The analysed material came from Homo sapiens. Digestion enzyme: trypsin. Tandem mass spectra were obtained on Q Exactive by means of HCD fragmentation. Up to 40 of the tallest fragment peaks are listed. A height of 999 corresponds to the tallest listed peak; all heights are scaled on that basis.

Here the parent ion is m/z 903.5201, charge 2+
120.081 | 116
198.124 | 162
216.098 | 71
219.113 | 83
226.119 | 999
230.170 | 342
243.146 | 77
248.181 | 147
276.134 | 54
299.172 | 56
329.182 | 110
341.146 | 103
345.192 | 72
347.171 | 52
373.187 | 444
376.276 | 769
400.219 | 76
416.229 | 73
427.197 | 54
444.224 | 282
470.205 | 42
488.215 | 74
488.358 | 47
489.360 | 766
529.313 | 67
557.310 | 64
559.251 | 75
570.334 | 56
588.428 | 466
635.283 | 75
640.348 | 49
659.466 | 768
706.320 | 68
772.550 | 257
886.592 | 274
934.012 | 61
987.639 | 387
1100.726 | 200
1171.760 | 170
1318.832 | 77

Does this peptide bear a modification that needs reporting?
Yes, it has a TMT 6/10/11-plex tag on K14.

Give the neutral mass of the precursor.
Take the m/z, subtract 1.00728, multiply what remains by 2, and you get 1805.026 Da.

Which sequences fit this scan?
FDPQFALTNIAVLK(tmt) - 0.99

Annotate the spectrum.
226.119 → internal-PQ
376.276 → y1
659.466 → y4
489.360 → y2
588.428 → y3
373.187 → internal-PQF
987.639 → y7
230.170 → tag ion
444.224 → internal-PQFA
886.592 → y6
772.550 → y5
1100.726 → y8
1171.760 → y9
198.124 → internal-PQ-CO
120.081 → Imm-F
329.182 → internal-LTN
341.146 → internal-DPQ
219.113 → internal-FA
1318.832 → y10
400.219 → internal-ALTN
635.283 → b5
488.215 → b4
216.098 → internal-TN
706.320 → b6
557.310 → internal-PQFAL
299.172 → internal-NIA
276.134 → internal-QF
347.171 → internal-QFA
470.205 → b4-H2O

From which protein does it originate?
HLA class II histocompatibility antigen, DQ alpha 1 chain (HLA-DQA1, P01909), residues 79 to 92.

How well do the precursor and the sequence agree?
The theoretical value, m/z 903.5218, yields a relative error of -1.9 ppm.

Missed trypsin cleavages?
Zero.

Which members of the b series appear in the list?
b4, b5 and b6.